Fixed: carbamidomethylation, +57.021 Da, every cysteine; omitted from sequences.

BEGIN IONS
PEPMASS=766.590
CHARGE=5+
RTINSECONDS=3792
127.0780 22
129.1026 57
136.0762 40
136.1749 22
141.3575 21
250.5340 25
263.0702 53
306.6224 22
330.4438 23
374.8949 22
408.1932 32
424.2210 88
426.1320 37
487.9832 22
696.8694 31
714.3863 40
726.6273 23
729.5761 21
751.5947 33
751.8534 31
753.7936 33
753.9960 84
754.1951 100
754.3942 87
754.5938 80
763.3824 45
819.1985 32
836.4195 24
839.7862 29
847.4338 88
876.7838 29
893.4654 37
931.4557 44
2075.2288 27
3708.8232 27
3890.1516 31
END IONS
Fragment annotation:
mz,ion
408.1932,y3
847.4338,y8
424.2210,y8++
931.4557,y18++
263.0702,b2
426.1320,b3
129.1026,y1-H2O
753.7936,precursor-CH4SO^5
136.0762,imm. Y
753.9960,precursor-CH4SO^5 13C
754.1951,precursor-CH4SO^5 13C2
754.3942,precursor-CH4SO^5 13C3
Match: DM[Oxidation]YMGKTTKLQLSKNVICGPCKGIGGKPGSVVTCK
Confidence in the match: weak
Observed mass: 3827.914 Da

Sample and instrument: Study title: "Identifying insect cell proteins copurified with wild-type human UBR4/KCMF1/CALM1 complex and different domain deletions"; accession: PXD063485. Sample species: Trichoplusia ni. Peptides were generated by digestion with Asp-N. MS instrument: Orbitrap Exploris 480 | fragmentation: HCD.